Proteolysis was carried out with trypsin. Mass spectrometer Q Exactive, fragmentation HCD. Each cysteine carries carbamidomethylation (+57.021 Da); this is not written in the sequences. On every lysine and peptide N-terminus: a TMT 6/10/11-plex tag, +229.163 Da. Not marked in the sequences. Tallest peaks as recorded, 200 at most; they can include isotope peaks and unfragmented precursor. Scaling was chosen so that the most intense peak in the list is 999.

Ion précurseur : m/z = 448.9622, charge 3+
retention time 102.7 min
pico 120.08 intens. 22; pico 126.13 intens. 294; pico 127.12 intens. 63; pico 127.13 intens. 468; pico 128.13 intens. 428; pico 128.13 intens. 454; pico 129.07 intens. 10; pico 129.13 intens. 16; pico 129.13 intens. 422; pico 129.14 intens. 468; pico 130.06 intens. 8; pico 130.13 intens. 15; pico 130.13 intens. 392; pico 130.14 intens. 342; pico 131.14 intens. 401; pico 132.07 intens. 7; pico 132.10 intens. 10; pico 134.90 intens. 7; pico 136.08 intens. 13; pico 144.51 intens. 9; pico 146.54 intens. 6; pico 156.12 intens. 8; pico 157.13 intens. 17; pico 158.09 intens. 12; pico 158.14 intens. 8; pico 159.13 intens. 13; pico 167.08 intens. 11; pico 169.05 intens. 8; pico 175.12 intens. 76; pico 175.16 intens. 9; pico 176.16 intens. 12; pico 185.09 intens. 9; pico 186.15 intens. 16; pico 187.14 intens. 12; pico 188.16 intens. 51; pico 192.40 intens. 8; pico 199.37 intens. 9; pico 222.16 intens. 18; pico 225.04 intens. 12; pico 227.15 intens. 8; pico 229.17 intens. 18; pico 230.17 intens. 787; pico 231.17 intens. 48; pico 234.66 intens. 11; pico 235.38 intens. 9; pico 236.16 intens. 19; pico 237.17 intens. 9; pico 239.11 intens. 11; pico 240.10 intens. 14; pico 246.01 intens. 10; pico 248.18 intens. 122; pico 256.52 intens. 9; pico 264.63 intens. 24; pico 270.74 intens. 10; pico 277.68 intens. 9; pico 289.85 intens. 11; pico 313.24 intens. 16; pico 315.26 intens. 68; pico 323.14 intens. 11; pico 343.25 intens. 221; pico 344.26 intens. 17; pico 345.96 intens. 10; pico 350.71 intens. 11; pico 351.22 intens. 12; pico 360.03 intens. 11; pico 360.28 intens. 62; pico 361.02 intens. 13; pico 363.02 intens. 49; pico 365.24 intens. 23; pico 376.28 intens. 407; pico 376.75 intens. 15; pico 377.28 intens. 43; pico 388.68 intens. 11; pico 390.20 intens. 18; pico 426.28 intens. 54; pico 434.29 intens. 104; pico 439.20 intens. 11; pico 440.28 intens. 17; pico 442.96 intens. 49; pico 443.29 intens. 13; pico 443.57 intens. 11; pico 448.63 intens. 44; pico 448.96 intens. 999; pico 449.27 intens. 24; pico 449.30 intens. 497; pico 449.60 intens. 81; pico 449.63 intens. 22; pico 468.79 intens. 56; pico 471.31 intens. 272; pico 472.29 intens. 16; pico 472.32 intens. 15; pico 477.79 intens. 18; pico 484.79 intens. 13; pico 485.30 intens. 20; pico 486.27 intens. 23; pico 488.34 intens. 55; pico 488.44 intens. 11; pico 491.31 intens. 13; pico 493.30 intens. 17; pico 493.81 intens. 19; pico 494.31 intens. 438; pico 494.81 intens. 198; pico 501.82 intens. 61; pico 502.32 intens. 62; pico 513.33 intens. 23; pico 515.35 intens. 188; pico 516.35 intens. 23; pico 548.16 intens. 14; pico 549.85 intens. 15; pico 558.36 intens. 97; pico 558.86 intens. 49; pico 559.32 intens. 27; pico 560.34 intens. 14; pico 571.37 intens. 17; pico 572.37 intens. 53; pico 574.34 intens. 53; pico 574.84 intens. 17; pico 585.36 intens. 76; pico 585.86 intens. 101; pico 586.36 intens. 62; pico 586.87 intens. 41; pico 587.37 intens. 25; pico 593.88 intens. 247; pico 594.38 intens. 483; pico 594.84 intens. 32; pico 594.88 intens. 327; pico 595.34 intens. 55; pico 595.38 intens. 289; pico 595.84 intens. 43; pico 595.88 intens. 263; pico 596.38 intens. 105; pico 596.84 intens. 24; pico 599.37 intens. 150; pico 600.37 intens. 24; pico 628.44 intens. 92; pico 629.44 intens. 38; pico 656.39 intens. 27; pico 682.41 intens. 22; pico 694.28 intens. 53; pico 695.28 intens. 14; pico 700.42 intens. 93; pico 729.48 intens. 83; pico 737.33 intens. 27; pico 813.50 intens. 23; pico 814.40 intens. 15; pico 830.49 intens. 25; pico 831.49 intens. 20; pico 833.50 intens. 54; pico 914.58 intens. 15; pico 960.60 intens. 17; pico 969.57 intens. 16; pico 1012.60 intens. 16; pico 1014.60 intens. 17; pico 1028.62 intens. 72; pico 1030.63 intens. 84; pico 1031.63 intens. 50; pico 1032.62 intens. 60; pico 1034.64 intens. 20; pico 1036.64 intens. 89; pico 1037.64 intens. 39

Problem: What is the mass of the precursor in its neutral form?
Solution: 1343.865 Da, obtained as 3 × (m/z − 1.00728).

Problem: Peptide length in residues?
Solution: Number of residues: 7.

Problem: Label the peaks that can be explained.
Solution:
376.28  y1 +K
501.82  y6^2+
343.25  b1 +L
471.31  b2 +Q
599.37  b3 +Q
700.42  b4 +T
813.50  b5 +L
485.30  b6^2+ +R
515.35  y2-17
628.44  y3-17
729.48  y4-17
493.30  y6-17^2+
682.41  b4-18
315.26  a1
571.37  a3
442.96  p-18^3+
448.96  p^3+
230.17  tag ion
126.13  reporter
127.12  reporter
127.13  reporter
128.13  reporter
128.13  reporter
129.13  reporter
129.13  reporter
129.14  reporter
130.13  reporter
130.13  reporter
130.14  reporter
131.14  reporter
231.17  tag ion isotope
344.26  b1 isotope
377.28  y1 isotope
443.29  p-18^3+ isotope
449.30  p^3+ isotope
449.63  p^3+ 2nd isotope
502.32  y6^2+ isotope
516.35  y2-17 isotope
600.37  b3 isotope
629.44  y3-17 isotope

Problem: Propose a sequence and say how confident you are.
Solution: LQQTLRK
Estimated probability: 95%

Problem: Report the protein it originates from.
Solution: Liprin-alpha-1 (PPFIA1, Q13136), residues 378 to 384.

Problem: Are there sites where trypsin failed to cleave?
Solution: 1 missed, following R6.